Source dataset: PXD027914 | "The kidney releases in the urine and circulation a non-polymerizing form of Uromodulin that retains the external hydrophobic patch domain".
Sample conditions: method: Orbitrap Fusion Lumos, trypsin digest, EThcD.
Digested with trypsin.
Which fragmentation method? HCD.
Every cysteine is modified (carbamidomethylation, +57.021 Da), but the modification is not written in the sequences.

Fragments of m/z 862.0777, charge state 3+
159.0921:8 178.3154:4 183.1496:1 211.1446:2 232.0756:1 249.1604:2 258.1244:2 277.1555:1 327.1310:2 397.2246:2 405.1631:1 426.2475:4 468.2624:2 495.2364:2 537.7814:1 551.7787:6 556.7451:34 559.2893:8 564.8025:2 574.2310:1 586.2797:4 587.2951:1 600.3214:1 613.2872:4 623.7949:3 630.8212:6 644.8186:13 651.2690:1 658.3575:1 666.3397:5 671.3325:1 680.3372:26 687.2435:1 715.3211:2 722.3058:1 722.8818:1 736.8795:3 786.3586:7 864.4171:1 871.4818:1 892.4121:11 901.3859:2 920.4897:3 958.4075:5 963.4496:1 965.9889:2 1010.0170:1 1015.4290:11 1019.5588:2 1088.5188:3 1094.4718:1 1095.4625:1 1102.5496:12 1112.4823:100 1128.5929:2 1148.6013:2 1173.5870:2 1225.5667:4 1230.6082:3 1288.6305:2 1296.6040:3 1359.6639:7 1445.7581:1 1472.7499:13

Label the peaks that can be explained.
426.2475: y4+, 586.2797: y5+, 715.3211: y6+, 786.3586: y7+, 901.3859: y8+, 958.4075: y9+, 1015.4290: y10+, 1112.4823: y11+, 556.7451: y11++, 1225.5667: y12+, 613.2872: y12++, 1296.6040: y13+, 232.0756: b2+, 651.2690: b7+, 722.3058: b8+, 892.4121: b10+, 495.2364: b11++, 1102.5496: b12+, 551.7787: b12++, 1288.6305: b13+, 644.8186: b13++, 1359.6639: b14+, 680.3372: b14++, 1472.7499: b15+, 736.8795: b15++, 1094.4718: y11-H2O+, 1095.4625: y11-NH3+, 671.3325: b14-H2O++, 864.4171: a10+, 183.1496: internal-LP-CO, 211.1446: internal-LP, 258.1244: internal-WA, 327.1310: internal-PGGD, 397.2246: internal-PLW, 468.2624: internal-PLWA, 159.0921: imm. W

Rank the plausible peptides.
- CAGPGAHAGLPLWALPGGDAECPGPR (almost certain)